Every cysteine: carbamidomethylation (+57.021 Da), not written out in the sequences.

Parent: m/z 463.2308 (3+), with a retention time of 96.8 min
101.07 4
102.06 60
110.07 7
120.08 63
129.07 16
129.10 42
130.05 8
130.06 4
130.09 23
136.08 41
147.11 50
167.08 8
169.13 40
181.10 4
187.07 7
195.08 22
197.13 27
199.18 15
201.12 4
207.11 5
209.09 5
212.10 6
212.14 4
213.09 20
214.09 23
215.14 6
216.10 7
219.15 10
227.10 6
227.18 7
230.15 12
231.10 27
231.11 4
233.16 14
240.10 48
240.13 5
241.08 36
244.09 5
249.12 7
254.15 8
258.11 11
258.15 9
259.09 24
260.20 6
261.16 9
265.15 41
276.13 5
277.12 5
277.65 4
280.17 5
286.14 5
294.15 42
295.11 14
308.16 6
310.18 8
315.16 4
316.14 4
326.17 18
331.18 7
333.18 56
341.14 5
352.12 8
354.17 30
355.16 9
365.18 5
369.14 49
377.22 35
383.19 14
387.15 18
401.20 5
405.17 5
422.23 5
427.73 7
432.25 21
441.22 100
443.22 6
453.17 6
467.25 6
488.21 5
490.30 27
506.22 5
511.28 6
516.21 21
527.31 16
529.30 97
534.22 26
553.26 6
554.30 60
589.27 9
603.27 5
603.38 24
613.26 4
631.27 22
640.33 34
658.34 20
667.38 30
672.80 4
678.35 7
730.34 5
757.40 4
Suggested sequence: EQEFPVEPVGEK, 99%
Modifications: none
Formula: C62H94N14O22
Calculated monoisotopic mass: 1386.6667 Da
Intensity explained: 54%
From protein: Rho-associated protein kinase 2 (ROCK2, O75116)
Residues: 1241-1252
Organism: Homo sapiens
Order taken from the database: E1-Q2, G10-E11
Peaks accounted for:
- y5, 529.30
- F immonium, 120.08
- a1, 102.06
- y3, 333.18
- y1, 147.11
- b3-H2O, 369.14
- b2-H2O, 240.10
- y1-H2O, 129.10
- y5²⁺, 265.15
- PV-CO internal, 169.13
- b2-NH3, 241.08
- y6-H2O, 640.33
- PV internal, 197.13
- b4, 534.22
- y1-NH3, 130.09
- b5, 631.27
- y4, 432.25
- b4-H2O, 516.21
- y6, 658.34
- b3, 387.15
- PVE internal, 326.17
- EPVG internal, 383.19
- b2, 258.11
- y2-H2O, 258.15
- PVG internal, 254.15
- EF-CO internal, 249.12
- y8²⁺, 427.73
- GE internal, 187.07
- PVE-H2O internal, 308.16
- EP internal, 227.10
- y5-H2O, 511.28
- b6, 730.34
- EP-H2O internal, 209.09
- QEF internal, 405.17
- a4, 506.22
- a5, 603.27
- EF internal, 277.12
- VGE internal, 286.14
- b5-H2O, 613.26
- y3-H2O, 315.16
- y7, 757.40
- Q immonium, 101.07

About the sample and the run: Organism: Homo sapiens. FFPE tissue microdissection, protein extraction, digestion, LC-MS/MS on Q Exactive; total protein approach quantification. Experimental condition: material: colorectal tissue, microdissected cells (FFPE); clinical group: adenoma. Peptides were generated by digestion with trypsin. Ion dissociation was performed by HCD.